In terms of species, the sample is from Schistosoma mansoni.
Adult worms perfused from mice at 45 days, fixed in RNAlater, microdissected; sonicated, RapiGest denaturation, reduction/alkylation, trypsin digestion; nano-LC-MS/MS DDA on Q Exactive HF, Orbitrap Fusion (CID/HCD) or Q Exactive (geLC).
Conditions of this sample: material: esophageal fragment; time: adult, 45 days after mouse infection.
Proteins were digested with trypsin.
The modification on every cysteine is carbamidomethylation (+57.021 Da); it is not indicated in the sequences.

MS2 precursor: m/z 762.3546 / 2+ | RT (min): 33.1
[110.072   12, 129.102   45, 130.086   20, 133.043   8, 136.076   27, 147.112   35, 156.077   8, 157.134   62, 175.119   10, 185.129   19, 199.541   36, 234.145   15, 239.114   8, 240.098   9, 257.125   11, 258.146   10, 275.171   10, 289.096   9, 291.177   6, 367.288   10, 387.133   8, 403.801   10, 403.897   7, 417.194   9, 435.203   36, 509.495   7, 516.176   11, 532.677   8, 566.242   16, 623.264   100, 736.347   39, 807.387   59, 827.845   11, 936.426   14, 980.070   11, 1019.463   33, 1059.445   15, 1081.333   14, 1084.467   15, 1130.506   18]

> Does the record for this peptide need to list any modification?
Reportable modification: yes; oxidation on M5.

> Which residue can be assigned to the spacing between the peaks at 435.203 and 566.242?
The gap is 131.039, which matches methionine (M), residue mass 131.040.

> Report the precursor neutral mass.
Using (m/z − 1.00728) × 2, the mass is 1522.695 Da.

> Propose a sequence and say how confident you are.
1) AIQQM[Oxidation]EALGMCQK: 0.99

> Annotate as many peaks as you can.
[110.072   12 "unassigned", 129.102   45 "y1-H2O+", 130.086   20 "y1-NH3+", 133.043   8 "immonium C(cam)", 136.076   27 "unassigned", 147.112   35 "y1+", 156.077   8 "unassigned", 157.134   62 "a2+", 175.119   10 "unassigned", 185.129   19 "b2+", 199.541   36 "unassigned", 234.145   15 "unassigned", 239.114   8 "unassigned", 240.098   9 "unassigned", 257.125   11 "int(QQ)", 258.146   10 "y2-NH3+", 275.171   10 "y2+", 289.096   9 "int(CQ)", 291.177   6 "unassigned", 367.288   10 "unassigned", 387.133   8 "unassigned", 403.801   10 "unassigned", 403.897   7 "unassigned", 417.194   9 "y3-H2O+", 435.203   36 "y3+", 509.495   7 "unassigned", 516.176   11 "unassigned", 532.677   8 "unassigned", 566.242   16 "y4+", 623.264   100 "y5+", 736.347   39 "y6+", 807.387   59 "y7+", 827.845   11 "unassigned", 936.426   14 "y8+", 980.070   11 "unassigned", 1019.463   33 "y9-CH4SO+", 1059.445   15 "unassigned", 1081.333   14 "unassigned", 1084.467   15 "unassigned", 1130.506   18 "unassigned"]

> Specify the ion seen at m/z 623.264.
The ion y5+ accounts for m/z 623.264: the last 5 residues (GMCQK), charge 1+.